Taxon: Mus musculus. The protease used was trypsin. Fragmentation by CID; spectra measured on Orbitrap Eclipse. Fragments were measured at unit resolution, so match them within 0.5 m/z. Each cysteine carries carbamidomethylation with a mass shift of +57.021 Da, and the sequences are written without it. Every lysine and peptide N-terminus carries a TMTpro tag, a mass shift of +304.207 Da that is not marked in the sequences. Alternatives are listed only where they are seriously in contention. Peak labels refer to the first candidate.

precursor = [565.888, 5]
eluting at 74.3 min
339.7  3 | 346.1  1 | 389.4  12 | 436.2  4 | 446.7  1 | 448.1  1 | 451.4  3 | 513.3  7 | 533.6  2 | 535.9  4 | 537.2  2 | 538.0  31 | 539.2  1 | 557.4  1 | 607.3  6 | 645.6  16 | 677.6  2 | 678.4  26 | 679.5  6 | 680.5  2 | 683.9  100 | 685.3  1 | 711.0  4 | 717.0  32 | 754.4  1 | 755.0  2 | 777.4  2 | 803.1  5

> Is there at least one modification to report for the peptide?
Negative.

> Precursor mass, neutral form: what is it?
2824.404 Da = 5 × (m/z − 1.00728).

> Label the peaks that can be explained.
451.4 [y_1+] | 803.1 [y_11++] | 535.9 [y_11+++] | 607.3 [y_13+++] | 645.6 [y_14+++] | 683.9 [y_15+++] | 717.0 [y_16+++] | 436.2 [b_1+] | 678.4 [b_3+] | 389.4 [b_4++] | 537.2 [a_2+] | 679.5 [b_3+ isotope]

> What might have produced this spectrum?
MEIVDDDVPSFHAHGYQEK (firm, 99%)

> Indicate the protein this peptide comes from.
Beta-crystallin B2 (Crybb2, P62696), residues 122 to 140.